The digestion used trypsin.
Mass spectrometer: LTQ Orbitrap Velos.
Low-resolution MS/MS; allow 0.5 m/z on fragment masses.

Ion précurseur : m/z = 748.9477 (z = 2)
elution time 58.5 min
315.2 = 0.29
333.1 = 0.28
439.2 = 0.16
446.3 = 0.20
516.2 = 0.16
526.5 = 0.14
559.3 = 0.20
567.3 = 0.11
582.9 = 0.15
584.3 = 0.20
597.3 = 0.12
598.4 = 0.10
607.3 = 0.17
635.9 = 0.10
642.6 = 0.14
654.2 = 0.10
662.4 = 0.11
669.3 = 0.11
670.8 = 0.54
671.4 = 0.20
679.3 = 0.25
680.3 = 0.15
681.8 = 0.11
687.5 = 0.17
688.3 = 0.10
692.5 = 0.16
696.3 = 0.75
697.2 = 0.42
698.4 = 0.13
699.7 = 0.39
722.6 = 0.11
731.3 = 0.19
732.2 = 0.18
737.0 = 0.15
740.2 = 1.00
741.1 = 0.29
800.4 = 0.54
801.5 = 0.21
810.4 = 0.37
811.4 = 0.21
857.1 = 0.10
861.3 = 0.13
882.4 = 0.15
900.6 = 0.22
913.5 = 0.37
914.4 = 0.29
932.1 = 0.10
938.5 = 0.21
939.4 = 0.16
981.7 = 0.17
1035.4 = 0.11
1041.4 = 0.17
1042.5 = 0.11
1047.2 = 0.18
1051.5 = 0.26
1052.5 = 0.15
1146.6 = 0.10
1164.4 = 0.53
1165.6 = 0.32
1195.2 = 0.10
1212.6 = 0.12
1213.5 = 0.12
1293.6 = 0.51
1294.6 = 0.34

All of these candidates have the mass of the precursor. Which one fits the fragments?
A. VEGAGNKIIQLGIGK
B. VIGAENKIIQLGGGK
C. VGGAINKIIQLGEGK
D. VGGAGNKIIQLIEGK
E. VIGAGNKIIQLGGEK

Choice D, VGGAGNKIIQLIEGK. Compare the matched b and y ions: 3 for A, 7 for B, 10 for C, 21 for D and 6 for E.

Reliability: firm, 99%
Labelled peaks: y3+ at 333.1; y4+ at 446.3; y5+ at 559.3; y6+ at 687.5; y7+ at 800.4; y8+ at 913.5; y9+ at 1041.4; y11+ at 1212.6; y12++ at 642.6; y13++ at 670.8; y14++ at 699.7; b7+ at 584.3; b9+ at 810.4; b10+ at 938.5; b11+ at 1051.5; b12+ at 1164.4; b13+ at 1293.6; y3-H2O+ at 315.2; b6-NH3+ at 439.2; b8-H2O+ at 679.3; b12-H2O+ at 1146.6; y6-H2O+ or a8+ at 669.3; parent-H2O++ at 740.2; y7+ M+1 at 801.5; b9+ M+1 at 811.4; b10+ M+1 at 939.4; y9+ M+1 at 1042.5; b11+ M+1 at 1052.5; b12+ M+1 at 1165.6; b13+ M+1 at 1294.6